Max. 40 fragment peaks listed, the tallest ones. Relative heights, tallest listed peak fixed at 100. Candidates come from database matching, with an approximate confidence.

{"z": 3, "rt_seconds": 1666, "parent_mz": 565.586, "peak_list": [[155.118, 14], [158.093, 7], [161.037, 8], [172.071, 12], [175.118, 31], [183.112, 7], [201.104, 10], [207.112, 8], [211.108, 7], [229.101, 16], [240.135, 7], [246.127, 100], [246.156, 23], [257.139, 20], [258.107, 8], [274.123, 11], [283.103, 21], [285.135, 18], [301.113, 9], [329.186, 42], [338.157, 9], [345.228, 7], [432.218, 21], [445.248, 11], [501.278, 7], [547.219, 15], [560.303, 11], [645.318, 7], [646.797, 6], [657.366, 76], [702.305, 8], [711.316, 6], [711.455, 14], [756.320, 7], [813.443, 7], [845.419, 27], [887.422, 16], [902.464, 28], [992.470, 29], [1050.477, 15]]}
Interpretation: C(cam)LEGNAYDDPKGEAR
Estimated probability: 0.99
Elemental formula: C69H107N21O27S; Monoisotopic mass: 1693.7366 Da; Explained intensity: 58%; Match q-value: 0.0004; Protein match: Dihydrolipoyl dehydrogenase (odhL, Q1LLP9)
Peak annotations:
a2: 246.127
y6: 657.366
y6(2+): 329.186
y1: 175.118
y2: 246.156
EGN-H2O internal: 283.103
y4: 432.218
y8: 887.422
y9: 1050.477
GN internal: 172.071
b2: 274.123
EGN internal: 301.113
GEA internal: 258.107
y13-H2O(2+): 702.305
y1-NH3: 158.093
y12(2+): 646.797
y13(2+): 711.316

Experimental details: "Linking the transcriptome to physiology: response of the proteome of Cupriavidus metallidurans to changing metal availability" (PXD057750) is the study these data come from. The sample originates from Cupriavidus metallidurans CH34. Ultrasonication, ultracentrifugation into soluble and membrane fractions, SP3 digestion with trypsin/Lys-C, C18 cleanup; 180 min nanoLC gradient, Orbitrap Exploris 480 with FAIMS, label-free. The sample: medium: Tris-buffered mineral salt medium with sodium gluconate. Enzyme: trypsin. Which instrument and fragmentation? Orbitrap Exploris 480 and HCD.